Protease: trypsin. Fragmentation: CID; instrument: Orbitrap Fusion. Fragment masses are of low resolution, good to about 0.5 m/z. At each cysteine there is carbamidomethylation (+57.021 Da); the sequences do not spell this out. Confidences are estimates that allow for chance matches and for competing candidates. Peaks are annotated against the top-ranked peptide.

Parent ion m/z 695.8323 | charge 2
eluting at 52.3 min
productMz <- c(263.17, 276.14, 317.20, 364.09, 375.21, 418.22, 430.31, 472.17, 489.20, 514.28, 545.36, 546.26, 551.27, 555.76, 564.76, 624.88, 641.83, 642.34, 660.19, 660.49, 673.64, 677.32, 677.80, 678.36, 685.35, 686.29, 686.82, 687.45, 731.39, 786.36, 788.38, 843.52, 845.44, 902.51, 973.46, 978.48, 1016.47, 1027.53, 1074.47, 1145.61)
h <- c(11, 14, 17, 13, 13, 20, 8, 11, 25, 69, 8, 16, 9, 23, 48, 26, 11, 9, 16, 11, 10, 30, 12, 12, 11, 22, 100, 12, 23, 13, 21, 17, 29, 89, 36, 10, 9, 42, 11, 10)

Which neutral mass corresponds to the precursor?
Neutral mass = 2 × (m/z − 1.00728) = 1389.650 Da.

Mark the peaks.
y3 (317.20), b4 (418.22), y4 (430.31), b5-NH3 (472.17), b5 (489.20), y5 (545.36), b6 (546.26), y12²⁺ (551.27), y13²⁺ (624.88), b8-H2O or y6-H2O (642.34), parent-H2O²⁺ (686.82), y7 or b9 (731.39), y8 (788.38), y9 (845.44), y10 (902.51), y11 (973.46), b12 (1074.47), b13 (1145.61)

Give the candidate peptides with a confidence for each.
AAFQAGGGADDIAAR, 99%

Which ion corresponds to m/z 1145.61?
The ion observed at m/z 1145.61 is b13. It represents the first 13 residues (AAFQAGGGADDIA), charge 1+.

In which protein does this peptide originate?
Calponin-homology (CH) domain-containing protein (AB1Y20_016507, A0AB34I9Y0), residues 1862 to 1876.

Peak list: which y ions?
y3, y4, y5, y8, y9, y10, y11, y12 and y13.

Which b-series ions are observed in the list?
b4, b5, b6, b12 and b13.